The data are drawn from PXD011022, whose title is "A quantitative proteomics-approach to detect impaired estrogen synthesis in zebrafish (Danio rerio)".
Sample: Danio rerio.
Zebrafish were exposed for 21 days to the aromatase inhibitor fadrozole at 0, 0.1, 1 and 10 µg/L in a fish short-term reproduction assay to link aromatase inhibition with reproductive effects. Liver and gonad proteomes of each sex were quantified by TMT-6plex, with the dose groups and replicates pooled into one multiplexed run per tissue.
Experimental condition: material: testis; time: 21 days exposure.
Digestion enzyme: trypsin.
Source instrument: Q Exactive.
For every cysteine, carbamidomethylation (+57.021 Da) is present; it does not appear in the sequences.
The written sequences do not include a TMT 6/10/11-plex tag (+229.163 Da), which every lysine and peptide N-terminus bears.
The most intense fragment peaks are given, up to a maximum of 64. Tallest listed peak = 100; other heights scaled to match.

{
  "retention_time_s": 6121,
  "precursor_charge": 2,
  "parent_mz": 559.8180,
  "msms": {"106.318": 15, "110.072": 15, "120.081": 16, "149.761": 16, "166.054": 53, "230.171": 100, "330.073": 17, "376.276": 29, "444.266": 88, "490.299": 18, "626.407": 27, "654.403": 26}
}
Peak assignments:
mz,ion
166.054,y1
230.171,whole tag
444.266,b2
626.407,a4
654.403,b4
Proposed peptides:
* VDPLVSLM(ox) (likely)